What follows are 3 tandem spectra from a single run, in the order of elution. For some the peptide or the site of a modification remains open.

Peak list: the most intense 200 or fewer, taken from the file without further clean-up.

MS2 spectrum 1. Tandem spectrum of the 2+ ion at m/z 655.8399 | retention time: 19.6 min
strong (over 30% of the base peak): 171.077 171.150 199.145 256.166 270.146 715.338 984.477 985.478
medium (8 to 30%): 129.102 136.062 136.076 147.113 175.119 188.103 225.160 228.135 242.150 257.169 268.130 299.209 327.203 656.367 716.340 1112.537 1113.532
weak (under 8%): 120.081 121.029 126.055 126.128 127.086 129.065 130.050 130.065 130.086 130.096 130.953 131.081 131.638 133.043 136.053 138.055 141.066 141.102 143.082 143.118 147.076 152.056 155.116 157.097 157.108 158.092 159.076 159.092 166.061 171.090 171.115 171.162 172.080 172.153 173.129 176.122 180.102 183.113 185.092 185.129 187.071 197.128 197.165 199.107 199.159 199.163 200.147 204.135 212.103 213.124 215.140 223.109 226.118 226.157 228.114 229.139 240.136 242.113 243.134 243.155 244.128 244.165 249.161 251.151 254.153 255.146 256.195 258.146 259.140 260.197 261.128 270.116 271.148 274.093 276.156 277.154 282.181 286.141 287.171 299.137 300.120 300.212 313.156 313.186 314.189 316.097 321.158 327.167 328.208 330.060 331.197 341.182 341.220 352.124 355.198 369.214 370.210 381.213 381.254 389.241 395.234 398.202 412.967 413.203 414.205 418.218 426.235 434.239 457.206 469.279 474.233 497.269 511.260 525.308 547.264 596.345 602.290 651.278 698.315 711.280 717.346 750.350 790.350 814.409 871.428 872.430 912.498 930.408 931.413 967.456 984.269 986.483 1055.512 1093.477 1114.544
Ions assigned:
- 175.119: y1 +R
- 474.233: y4 +P[Oxidation]GE
- 602.290: y6 +GA
- 715.338: y7 +P[Oxidation]
- 814.409: y8 +V
- 871.428: y9 +G
- 984.477: y10 +P[Oxidation]
- 1055.512: y11 +A
- 1112.537: y12 +G
- 199.145: b2 +VV
- 256.166: b3 +G
- 327.203: b4 +A
- 497.269: b6 +P[Oxidation]G
- 596.345: b7 +V
- 157.108: y1-H2O
- 158.092: y1-NH3
- 457.206: y4-NH3
- 698.315: y7-NH3
- 967.456: y10-NH3
- 171.150: a2
- 299.209: a4
- 469.279: a6
- 129.065: internal GA
- 129.102: internal VG-CO
- 143.082: internal P[Oxidation]G-CO
- 157.097: internal VG
- 159.076: internal GE-CO
- 171.077: internal P[Oxidation]G
- 185.092: internal AP[Oxidation]
- 185.129: internal VP[Oxidation]-CO
- 187.071: internal GE
- 213.124: internal VP[Oxidation]
- 228.135: internal VGA
- 242.113: internal GAP[Oxidation]
- 270.146: internal P[Oxidation]GV
- 299.137: internal GAP[Oxidation]G
- 300.120: internal P[Oxidation]GE
- 327.167: internal GVP[Oxidation]G
- 341.182: internal VGAP[Oxidation]
- 172.153: a2 13C
- 176.122: y1 13C
- 200.147: b2 13C
- 229.139: internal VGA 13C
- 257.169: b3 13C
- 271.148: internal P[Oxidation]GV 13C
- 300.212: a4 13C
- 328.208: b4 13C
- 716.340: y7 13C
- 717.346: y7 13C2
- 872.430: y9 13C
- 985.478: y10 13C
- 986.483: y10 13C2
- 1113.532: y12 13C
- 1114.544: y12 13C2
Suggested sequence: VVGAP[Oxidation]GVP[Oxidation]GAP[Oxidation]GER, 75%
Precursor neutral mass: 1309.665 Da

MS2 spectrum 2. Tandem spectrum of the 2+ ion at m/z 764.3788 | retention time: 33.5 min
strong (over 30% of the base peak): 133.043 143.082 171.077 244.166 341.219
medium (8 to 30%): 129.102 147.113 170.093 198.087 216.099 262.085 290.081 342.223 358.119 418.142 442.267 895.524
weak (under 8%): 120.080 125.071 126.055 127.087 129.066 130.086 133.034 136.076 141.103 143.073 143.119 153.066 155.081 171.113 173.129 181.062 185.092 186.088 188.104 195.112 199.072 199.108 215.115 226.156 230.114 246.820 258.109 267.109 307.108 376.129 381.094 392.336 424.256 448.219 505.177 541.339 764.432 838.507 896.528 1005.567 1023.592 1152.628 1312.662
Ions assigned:
- 147.113: y1 +K
- 244.166: y2 +P
- 341.219: y3 +P
- 442.267: y4 +T
- 541.339: y5 +V
- 838.507: y8 +PSI
- 895.524: y9 +G
- 1023.592: y10 +Q
- 1152.628: y11 +E
- 1312.662: y12 +C[Carbamidomethyl]
- 216.099: b2 +[Carbamidomethyl]-GT
- 376.129: b3 +C[Carbamidomethyl]
- 505.177: b4 +E
- 129.102: y1-H2O
- 130.086: y1-NH3
- 226.156: y2-H2O
- 424.256: y4-H2O
- 1005.567: y10-H2O
- 198.087: b2-H2O
- 358.119: b3-H2O
- 188.104: a2
- 127.087: internal GP-CO
- 155.081: internal GP
- 171.113: internal TP-CO
- 185.092: internal PS
- 186.088: internal QG
- 195.112: internal PP
- 199.108: internal TP
- 230.114: internal EQ-CO
- 258.109: internal EQ
- 262.085: internal TC[Carbamidomethyl]
- 290.081: internal C[Carbamidomethyl]E
- 418.142: internal C[Carbamidomethyl]EQ
- 133.043: immonium C(cam)
- 342.223: y3 13C
- 896.528: y9 13C
Suggested sequence: [Carbamidomethyl]-GTC[Carbamidomethyl]EQGPSIVTPPK, 70%
Precursor neutral mass: 1526.743 Da

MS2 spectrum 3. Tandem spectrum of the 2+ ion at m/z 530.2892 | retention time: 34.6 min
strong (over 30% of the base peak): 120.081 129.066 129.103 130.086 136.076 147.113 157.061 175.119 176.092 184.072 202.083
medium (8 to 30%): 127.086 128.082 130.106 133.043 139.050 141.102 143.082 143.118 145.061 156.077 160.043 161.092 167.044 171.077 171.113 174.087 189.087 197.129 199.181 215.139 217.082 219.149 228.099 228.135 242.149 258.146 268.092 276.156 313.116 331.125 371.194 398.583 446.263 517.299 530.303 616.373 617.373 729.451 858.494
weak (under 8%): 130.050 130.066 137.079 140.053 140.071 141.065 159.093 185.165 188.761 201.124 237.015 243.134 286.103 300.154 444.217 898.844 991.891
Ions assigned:
- 147.113: y1 +K
- 276.156: y2 +E
- 446.263: y4 +GL
- 517.299: y5 +A
- 616.373: y6 +V
- 729.451: y7 +I
- 858.494: y8 +E
- 202.083: b2 +[Carbamidomethyl]-GS
- 331.125: b3 +E
- 129.103: y1-H2O
- 130.086: y1-NH3
- 258.146: y2-H2O
- 184.072: b2-H2O
- 313.116: b3-H2O
- 174.087: a2
- 228.135: internal VAG
- 242.149: internal AGL
- 300.154: internal GLE
- 371.194: internal AGLE
- 617.373: y6 13C
Suggested sequence: [Carbamidomethyl]-GSEIVAGLEK, 70%
Precursor neutral mass: 1058.564 Da

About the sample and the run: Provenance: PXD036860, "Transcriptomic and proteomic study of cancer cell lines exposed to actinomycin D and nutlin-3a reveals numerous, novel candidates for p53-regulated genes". The origin of the sample is Homo sapiens. Sample details: strain: A549; time: 48 h; medium: DMEM + 10% FBS 24 h, then serum-free DMEM 24 h. The protease used was trypsin. Setup: Q Exactive, HCD.